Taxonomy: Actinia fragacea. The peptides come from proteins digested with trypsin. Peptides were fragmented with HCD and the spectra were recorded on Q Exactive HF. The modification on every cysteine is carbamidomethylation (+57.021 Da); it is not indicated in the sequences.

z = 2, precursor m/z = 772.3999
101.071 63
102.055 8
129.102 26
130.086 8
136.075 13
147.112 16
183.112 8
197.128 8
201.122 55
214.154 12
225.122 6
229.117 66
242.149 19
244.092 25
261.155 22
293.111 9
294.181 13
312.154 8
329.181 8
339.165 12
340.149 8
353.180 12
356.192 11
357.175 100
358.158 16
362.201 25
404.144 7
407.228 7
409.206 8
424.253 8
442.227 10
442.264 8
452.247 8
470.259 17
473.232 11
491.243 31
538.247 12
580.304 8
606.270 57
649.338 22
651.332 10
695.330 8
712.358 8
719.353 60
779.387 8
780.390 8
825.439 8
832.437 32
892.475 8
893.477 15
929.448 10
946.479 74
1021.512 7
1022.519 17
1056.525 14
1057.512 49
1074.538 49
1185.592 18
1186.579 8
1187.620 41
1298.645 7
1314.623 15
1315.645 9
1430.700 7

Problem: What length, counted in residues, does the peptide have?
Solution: It contains 13 residues.

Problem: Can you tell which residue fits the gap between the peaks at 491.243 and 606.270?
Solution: Taking the difference yields 115.027, in agreement with aspartate (D), residue mass 115.027.

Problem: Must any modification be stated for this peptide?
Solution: No, none.

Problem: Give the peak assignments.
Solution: [(147.112, "y1 +K"), (261.155, "y2 +N"), (362.201, "y3 +T"), (491.243, "y4 +E"), (606.270, "y5 +D"), (719.353, "y6 +L"), (832.437, "y7 +L"), (946.479, "y8 +N"), (1074.538, "y9 +Q"), (1187.620, "y10 +L"), (1430.700, "y12 +DQ"), (229.117, "b2 +LD"), (357.175, "b3 +Q"), (470.259, "b4 +L"), (712.358, "b6 +QN"), (825.439, "b7 +L"), (129.102, "y1-H2O"), (130.086, "y1-NH3"), (473.232, "y4-H2O"), (929.448, "y8-NH3"), (1056.525, "y9-H2O"), (1057.512, "y9-NH3"), (1298.645, "y11-NH3"), (649.338, "y11-H2O++"), (339.165, "b3-H2O"), (340.149, "b3-NH3"), (452.247, "b4-H2O"), (580.304, "b5-H2O"), (695.330, "b6-NH3"), (201.122, "a2"), (329.181, "a3"), (442.264, "a4"), (214.154, "int(QL-CO)"), (242.149, "int(QL)"), (244.092, "int(DQ)"), (356.192, "int(LQN)"), (358.158, "int(LDE)"), (101.071, "imm Q"), (102.055, "imm E")]

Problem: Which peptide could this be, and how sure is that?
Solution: LDQLQNLLDETNK, secure

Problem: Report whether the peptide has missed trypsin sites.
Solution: No missed sites.

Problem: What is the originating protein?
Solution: Major antigen-like (LOC116302483, A0A6P8IMP2, Actinia tenebrosa), residues 2259 to 2271.